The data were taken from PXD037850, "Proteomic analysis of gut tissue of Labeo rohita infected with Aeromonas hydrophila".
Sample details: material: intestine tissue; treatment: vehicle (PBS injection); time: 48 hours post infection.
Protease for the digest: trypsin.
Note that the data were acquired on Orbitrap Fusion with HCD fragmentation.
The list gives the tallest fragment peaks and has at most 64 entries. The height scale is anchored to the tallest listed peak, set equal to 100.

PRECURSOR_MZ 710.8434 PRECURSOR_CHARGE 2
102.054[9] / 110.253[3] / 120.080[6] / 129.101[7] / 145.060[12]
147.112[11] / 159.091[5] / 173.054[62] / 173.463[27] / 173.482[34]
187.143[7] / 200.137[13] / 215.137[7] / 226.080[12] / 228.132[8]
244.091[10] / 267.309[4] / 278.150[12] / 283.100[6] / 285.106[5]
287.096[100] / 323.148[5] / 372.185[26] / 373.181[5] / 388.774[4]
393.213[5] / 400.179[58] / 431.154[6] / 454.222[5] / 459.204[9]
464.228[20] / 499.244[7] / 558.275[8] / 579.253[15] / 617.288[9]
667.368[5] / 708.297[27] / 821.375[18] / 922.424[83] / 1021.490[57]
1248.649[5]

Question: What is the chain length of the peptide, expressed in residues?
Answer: 11 residues long.

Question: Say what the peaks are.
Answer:
y1 +K 147.112
y2 +M 278.150
y3 +W 464.228
y4 +D 579.253
y5 +E 708.297
y6 +I 821.375
y7 +T 922.424
y8 +V 1021.490
b1 +[Carbamyl]-E 173.054
b2 +N 287.096
b3 +L 400.179
b4 +V 499.244
y1-18 129.101
a1 145.060
a3 372.185
TI-28 internal 187.143
NL-28 internal 200.137
TI internal 215.137
NL internal 228.132
EDW internal 431.154
TIED internal 459.204
E immonium 102.054
W immonium 159.091

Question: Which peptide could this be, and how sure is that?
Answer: [Carbamyl]-ENLVTIEDWMK [90%]

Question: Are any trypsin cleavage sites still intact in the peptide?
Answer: Missed sites: 0.

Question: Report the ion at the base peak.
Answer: What appears at m/z 287.096 is b2, namely the first 2 residues (EN), charge 1+.

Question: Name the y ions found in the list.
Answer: y1, y2, y3, y4, y5, y6, y7 and y8.